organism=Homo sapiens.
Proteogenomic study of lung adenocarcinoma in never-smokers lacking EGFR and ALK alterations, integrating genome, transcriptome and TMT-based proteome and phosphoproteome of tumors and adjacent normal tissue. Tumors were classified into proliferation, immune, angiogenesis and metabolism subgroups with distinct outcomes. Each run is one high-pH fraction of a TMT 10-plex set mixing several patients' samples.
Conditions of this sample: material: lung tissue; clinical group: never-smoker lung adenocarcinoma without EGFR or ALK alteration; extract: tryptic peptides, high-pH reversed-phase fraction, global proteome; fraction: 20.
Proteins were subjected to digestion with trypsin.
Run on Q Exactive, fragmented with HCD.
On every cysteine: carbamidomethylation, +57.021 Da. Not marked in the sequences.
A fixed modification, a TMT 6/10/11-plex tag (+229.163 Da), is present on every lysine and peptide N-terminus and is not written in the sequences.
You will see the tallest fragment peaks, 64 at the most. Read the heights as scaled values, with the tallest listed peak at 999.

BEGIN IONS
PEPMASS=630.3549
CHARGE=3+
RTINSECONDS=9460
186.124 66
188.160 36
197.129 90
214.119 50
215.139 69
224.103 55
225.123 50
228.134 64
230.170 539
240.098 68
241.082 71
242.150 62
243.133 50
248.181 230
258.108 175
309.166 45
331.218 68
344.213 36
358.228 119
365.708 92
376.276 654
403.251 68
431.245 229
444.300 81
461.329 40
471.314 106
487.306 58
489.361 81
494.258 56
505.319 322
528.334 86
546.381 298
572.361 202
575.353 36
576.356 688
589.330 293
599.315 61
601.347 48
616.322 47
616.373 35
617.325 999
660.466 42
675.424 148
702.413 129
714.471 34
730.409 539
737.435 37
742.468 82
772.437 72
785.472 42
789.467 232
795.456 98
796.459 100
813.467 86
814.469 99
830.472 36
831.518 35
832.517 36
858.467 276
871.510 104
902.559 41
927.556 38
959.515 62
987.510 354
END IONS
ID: GGSWIQEINVAEK - confident
Mods: only the fixed ones | Elemental formula: C79[13C]8H139N19[15N]2O25 | Precursor error: -1.7 ppm | Intensity explained: 70% | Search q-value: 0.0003 | Order not shown by the fragments: G1-G2
Labelled peaks: internal NV-CO 186.124 | internal NV 214.119 | internal EI-CO 215.139 | internal EI-H2O 225.123 | internal IN 228.134 | intact tag 230.170 | internal QE-H2O 240.098 | internal IQ 242.150 | internal EI 243.133 | internal QE 258.108 | b2 344.213 | y1 376.276 | a3 403.251 | b3 431.245 | y2-H2O 487.306 | y2 505.319 | y3 576.356 | a4 589.330 | b4-H2O 599.315 | b4 617.325 | y4 675.424 | a5 702.413 | b5 730.409 | y5-NH3 772.437 | y5 789.467 | a6 830.472 | b6 858.467 | y6 902.559 | a7 959.515 | b7 987.510